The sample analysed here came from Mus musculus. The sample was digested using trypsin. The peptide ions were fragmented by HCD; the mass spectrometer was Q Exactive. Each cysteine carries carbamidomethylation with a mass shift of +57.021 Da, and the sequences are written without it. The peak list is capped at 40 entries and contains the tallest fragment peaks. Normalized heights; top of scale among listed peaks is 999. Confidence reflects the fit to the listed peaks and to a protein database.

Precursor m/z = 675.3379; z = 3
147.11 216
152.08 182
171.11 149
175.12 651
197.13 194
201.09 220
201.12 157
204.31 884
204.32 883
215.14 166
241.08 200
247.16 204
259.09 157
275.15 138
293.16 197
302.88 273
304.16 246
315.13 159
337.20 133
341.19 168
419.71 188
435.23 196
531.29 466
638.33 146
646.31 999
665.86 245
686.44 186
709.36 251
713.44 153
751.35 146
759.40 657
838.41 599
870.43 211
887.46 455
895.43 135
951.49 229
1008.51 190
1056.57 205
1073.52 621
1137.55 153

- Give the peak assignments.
  175.12 y1 +R | 304.16 y2 +Q[Deamidated] | 531.29 y4 +NL | 646.31 y5 +D | 759.40 y6 +I | 887.46 y7 +Q | 1073.52 y9 +GE | 337.20 b3 +KHA | 638.33 b6 +DSV | 709.36 b7 +A | 838.41 b8 +E | 419.71 b8^2+ | 951.49 b9 +L | 1008.51 b10 +G | 1137.55 b11 +E | 870.43 y7-NH3 | 435.23 y7-H2O^2+ | 171.11 int VA | 201.09 int AE | 315.13 int GEQ

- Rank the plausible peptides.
  KHADSVAELGEQIDNLQ[Deamidated]R
Certainty: 90%
Also possible: KHADSVAELGEQIDN[Deamidated]LQR - 5%
These differ only in where the modification sits.

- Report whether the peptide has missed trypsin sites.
  The peptide has 1, after K1.